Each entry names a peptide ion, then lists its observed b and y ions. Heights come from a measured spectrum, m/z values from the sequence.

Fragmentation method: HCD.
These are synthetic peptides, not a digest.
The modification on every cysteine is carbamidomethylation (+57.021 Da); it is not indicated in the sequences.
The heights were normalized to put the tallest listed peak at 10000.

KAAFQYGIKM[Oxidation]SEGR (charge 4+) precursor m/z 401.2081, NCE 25
175.119|400 <y1>
200.139|200 <b2>
232.140|1400 <y2>
271.176|1400 <b3>
273.655|600 <b5²⁺>
298.488|200 <y8³⁺>
352.843|600 <y9³⁺>
361.183|200 <y3>
362.176|2900 <y6²⁺>
418.245|3201 <b4>
418.718|1500 <y7²⁺>
447.229|10000 <y8²⁺>
528.761|7300 <y9²⁺>
546.303|2700 <b5>
592.790|100 <y10²⁺>
595.250|1000 <y5>
723.345|600 <y6>

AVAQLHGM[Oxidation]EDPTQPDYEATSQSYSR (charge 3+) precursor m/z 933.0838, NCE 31
171.113|2400 <b2>
175.119|600 <y1>
242.150|300 <b3>
262.151|700 <y2>
370.208|400 <b4>
425.214|600 <y3>
483.293|400 <b5>
512.246|1500 <y4>
534.743|800 <b10²⁺>
583.269|300 <b11²⁺>
620.352|1500 <b6>
633.793|400 <b12²⁺>
640.305|1000 <y5>
677.373|600 <b7>
697.822|100 <b13²⁺>
702.307|1700 <y12²⁺>
727.337|3000 <y6>
824.408|600 <b8>
828.385|4299 <y7>
865.387|200 <y15²⁺>
899.422|6299 <y8>
953.451|1000 <b9>
1028.464|3401 <y9>
1068.478|6001 <b10>
1165.531|200 <b11>
1191.528|2900 <y10>
1266.578|800 <b12>
1306.555|1500 <y11>
1394.637|1700 <b13>
1403.607|10000 <y12>
1531.666|300 <y13>

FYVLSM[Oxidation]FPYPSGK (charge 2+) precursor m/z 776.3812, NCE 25
147.113|200 <y1>
204.134|1100 <y2>
291.166|700 <y3>
311.139|10000 <b2>
388.219|7300 <y4>
410.207|5898 <b3>
471.723|100 <y8²⁺>
515.239|500 <y9²⁺>
523.292|800 <b4>
551.282|500 <y5>
571.781|800 <y10²⁺>
610.324|300 <b5>
621.315|1801 <y11²⁺>
648.335|4299 <y6>
702.847|200 <y12²⁺>
757.359|600 <b6>
795.404|2800 <y7>
904.427|800 <b7>
942.439|1899 <y8>
1001.480|200 <b8>
1029.471|7500 <y9>
1142.555|5898 <y10>
1164.543|800 <b9>
1241.623|3101 <y11>
1348.628|200 <b11>
1404.687|100 <y12>

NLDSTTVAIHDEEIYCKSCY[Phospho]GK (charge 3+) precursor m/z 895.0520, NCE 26
147.113|300 <y1>
228.134|3701 <b2>
343.161|1100 <b3>
430.193|400 <b4>
447.164|200 <y3>
491.680|200 <y7²⁺>
573.211|200 <y8²⁺>
607.195|200 <y4>
629.753|400 <y9²⁺>
632.289|300 <b6>
694.227|1000 <y5>
713.328|300 <b13²⁺>
731.357|200 <b7>
816.310|300 <y12²⁺>
822.322|400 <y6>
884.839|2200 <y13²⁺>
941.381|1500 <y14²⁺>
976.900|4500 <y15²⁺>
982.352|400 <y7>
1026.434|2700 <y16²⁺>
1076.958|3701 <y17²⁺>
1127.481|2200 <y18²⁺>
1145.416|500 <y8>
1170.997|3999 <y19²⁺>
1228.511|10000 <y20²⁺>
1285.053|300 <y21²⁺>
1387.542|200 <y10>

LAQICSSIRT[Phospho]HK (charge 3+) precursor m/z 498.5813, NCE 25
147.113|700 <y1>
185.128|5801 <b2>
284.172|200 <y2>
313.187|3101 <b3>
411.205|300 <y6²⁺>
426.271|400 <b4>
454.721|900 <y7²⁺>
534.736|3601 <y8²⁺>
586.302|200 <b5>
591.279|8501 <y9²⁺>
655.308|5298 <y10²⁺>
674.316|300 <b11²⁺>
690.826|10000 <y11²⁺>
821.403|200 <y6>
908.435|300 <y7>
1068.466|300 <y8>

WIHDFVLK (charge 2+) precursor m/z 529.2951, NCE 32
147.113|3701 <y1>
260.197|2100 <y2>
300.171|800 <b2>
359.265|400 <y3>
379.713|7202 <y6²⁺>
436.255|1899 <y7²⁺>
437.230|1100 <b3>
506.334|1899 <y4>
552.257|700 <b4>
621.361|2500 <y5>
699.325|1300 <b5>
758.420|10000 <y6>
798.393|2000 <b6>
871.504|2000 <y7>
911.477|400 <b7>

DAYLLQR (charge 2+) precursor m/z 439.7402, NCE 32
175.119|2100 <y1>
187.071|1700 <b2>
303.178|1801 <y2>
346.708|100 <y5²⁺>
350.135|1400 <b3>
416.262|8701 <y3>
463.219|100 <b4>
529.346|10000 <y4>
692.409|6802 <y5>
763.446|100 <y6>

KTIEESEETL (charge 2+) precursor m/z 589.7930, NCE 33
132.102|8901 <y1>
230.150|800 <b2>
233.150|10000 <y2>
343.234|1000 <b3>
362.192|200 <y3>
409.201|200 <b7²⁺>
472.277|1200 <b4>
473.722|100 <b8²⁺>
524.246|700 <b9²⁺>
601.319|1801 <b5>
688.351|1100 <b6>
817.394|2800 <b7>
946.436|3899 <b8>
1047.484|1200 <b9>